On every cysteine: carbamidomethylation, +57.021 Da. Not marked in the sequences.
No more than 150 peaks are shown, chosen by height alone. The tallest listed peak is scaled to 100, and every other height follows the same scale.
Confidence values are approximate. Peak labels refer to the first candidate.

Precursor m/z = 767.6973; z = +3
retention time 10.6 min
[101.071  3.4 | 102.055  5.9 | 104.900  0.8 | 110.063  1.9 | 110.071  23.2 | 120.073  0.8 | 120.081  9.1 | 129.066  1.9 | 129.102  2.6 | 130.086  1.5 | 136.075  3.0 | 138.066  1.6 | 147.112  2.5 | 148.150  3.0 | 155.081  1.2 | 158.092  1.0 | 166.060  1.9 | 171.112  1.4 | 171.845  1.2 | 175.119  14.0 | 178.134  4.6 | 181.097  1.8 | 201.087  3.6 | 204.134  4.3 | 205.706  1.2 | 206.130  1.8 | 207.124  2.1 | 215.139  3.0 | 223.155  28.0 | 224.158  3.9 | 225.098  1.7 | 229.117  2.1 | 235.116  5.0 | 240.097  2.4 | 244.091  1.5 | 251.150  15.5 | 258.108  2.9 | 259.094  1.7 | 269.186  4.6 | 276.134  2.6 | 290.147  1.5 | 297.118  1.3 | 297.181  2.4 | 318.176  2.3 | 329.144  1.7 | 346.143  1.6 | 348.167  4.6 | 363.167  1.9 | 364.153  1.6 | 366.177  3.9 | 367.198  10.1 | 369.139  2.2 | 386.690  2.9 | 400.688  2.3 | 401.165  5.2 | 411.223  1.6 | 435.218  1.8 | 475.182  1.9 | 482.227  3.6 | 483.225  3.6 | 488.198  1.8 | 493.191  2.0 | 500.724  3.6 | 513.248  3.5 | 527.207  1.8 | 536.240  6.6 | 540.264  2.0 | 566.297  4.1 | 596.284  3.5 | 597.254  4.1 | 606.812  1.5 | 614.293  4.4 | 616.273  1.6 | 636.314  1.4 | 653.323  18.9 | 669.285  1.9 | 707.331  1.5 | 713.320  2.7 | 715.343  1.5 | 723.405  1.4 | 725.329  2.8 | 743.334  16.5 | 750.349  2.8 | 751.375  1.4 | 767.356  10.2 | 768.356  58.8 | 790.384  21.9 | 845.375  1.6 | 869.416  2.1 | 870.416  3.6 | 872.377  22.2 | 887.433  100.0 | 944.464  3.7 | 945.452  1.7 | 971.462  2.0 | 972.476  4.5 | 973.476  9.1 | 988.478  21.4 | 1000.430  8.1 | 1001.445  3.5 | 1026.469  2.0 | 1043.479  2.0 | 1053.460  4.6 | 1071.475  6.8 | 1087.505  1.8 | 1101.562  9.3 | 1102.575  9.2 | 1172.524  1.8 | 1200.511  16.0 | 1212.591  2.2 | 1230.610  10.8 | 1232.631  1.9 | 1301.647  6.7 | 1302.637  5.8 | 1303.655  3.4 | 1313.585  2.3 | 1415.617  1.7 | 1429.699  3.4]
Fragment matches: y1 +R = 175.119, y2 +D = 290.147, y4 +YL = 566.297, y5 +S = 653.323, y6 +H = 790.384, y7 +P = 887.433, y8 +T = 988.478, y9 +L = 1101.562, y10 +E = 1230.610, y11 +A = 1301.647, y12 +Q = 1429.699, y12 2+ = 715.343, b2 +HI = 251.150, b3 +D = 366.177, b4 +F = 513.248, b5 +T = 614.293, b6 +E = 743.334, b7 +E = 872.377, b8 +Q = 1000.430, b8 2+ = 500.724, b9 +A = 1071.475, b9 2+ = 536.240, b10 +E = 1200.511, b11 +L = 1313.585, y1-NH3 = 158.092, y6-H2O 2+ = 386.690, y7-H2O = 869.416, y7-NH3 = 870.416, y7-H2O 2+ = 435.218, y8-NH3 = 971.462, y10-H2O = 1212.591, y10-H2O 2+ = 606.812, b3-H2O = 348.167, b5-H2O = 596.284, b6-H2O = 725.329, b6-H2O 2+ = 363.167, b9-H2O = 1053.460, a2 = 223.155, a9 = 1043.479, a10 = 1172.524, int AE = 201.087, int LT = 215.139, int HS = 225.098, int ID = 229.117, int EQ-H2O = 240.097, int EQ = 258.108, int EE = 259.094, int EQA = 329.144, int TEEQ = 488.198, int DFTE = 493.191, int PHSYLD = 713.320, Imm-Q = 101.071, Imm-E = 102.055, Imm-H = 110.071, Imm-F = 120.081, Imm-Y = 136.075, a2 13C = 224.158
ID: HIDFTEEQAELTPHSYLDR (confidence 0.99)
Mods: none; Precursor mass error: -0.4 ppm; Cleavages seen: 16 of 18; Residues the ladder does not order: H1-I2, Y16-L17

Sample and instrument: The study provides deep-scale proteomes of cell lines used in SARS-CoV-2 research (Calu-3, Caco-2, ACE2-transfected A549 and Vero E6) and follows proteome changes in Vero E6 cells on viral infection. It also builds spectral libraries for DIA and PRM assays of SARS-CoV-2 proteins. The digesting enzyme was trypsin. Source instrument: Orbitrap Fusion Lumos.